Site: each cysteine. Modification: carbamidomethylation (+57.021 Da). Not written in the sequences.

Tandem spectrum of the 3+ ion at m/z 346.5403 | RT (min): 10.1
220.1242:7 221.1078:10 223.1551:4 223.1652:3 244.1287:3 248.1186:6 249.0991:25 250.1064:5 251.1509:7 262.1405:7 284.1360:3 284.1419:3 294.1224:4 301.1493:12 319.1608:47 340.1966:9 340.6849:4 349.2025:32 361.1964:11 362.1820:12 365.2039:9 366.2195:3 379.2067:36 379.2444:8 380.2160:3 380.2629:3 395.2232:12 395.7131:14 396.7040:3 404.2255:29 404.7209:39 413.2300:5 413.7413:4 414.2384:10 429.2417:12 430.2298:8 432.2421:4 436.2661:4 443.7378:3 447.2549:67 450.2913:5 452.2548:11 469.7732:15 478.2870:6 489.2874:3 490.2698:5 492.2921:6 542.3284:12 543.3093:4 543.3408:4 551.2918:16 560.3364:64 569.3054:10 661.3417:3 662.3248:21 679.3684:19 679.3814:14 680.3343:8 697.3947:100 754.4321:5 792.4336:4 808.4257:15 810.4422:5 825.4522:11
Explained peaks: 262.1405 [y2 +DK], 319.1608 [y3 +G], 447.2549 [y4 +K], 560.3364 [y5 +L], 697.3947 [y6 +H], 349.2025 [y6++], 825.4522 [y7 +Q], 413.2300 [y7++], 469.7732 [y8++ +L], 244.1287 [y2-H2O], 301.1493 [y3-H2O], 429.2417 [y4-H2O], 430.2298 [y4-NH3], 542.3284 [y5-H2O], 543.3093 [y5-NH3], 679.3814 [y6-H2O], 340.1966 [y6-H2O++], 340.6849 [y6-NH3++], 808.4257 [y7-NH3], 404.2255 [y7-H2O++], 404.7209 [y7-NH3++], 223.1551 [int(HL-CO)], 251.1509 [int(HL)], 379.2067 [int(LQH)], 379.2444 [int(HLK)], 436.2661 [int(HLKG)], 492.2921 [int(LQHL)]
Putative IDs:
* VLQHLKGDK | almost certain, 99%
Molecular formula: C46H80N14O13
Monoisotopic mass: 1036.6029 Da
Bond coverage: 7 of 8
Measured neutral mass: 1036.599 Da
Order not shown by the fragments: D8-K9

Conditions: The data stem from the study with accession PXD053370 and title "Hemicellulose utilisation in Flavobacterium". The biological source of the sample is Flavobacterium sp. F52. Digested with trypsin. Measured on Orbitrap Fusion.